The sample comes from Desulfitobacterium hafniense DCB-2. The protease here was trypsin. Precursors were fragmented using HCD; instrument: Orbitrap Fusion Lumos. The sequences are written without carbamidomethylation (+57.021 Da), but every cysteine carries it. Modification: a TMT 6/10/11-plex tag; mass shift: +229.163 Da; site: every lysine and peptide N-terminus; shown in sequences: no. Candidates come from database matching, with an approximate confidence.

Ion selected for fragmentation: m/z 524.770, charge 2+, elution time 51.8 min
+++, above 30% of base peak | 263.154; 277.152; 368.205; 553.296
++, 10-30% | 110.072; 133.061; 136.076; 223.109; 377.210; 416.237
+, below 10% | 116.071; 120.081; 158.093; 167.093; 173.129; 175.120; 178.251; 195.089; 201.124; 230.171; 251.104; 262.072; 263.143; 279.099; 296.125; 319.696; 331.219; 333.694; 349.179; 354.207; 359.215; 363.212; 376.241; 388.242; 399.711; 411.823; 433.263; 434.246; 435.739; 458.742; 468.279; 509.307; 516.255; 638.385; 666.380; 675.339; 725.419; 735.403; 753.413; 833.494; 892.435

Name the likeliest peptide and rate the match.
- EGHISYN	near certain

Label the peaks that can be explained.
b3 (553.296); b5-H2O++ (368.205); b5++ (377.210); b2 (416.237); int SY-CO (223.109); Y immonium (136.076); H immonium (110.072); y1 (133.061); b1 (359.215); tag ion (230.171); b4 (666.380); y2-NH3 (279.099); y2 (296.125); b4++ (333.694); int SY (251.104); a4 (638.385); b5-H2O (735.403); int IS (201.124); b5 (753.413); a2 (388.242); a1 (331.219); parent-NH3++ (516.255); b6++ (458.742); int GH (195.089); a5 (725.419); int IS-CO (173.129); int GH-CO (167.093)

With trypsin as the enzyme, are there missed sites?
None.

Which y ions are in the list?
y1 and y2.

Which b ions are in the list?
b1, b2, b3, b4, b5 and b6.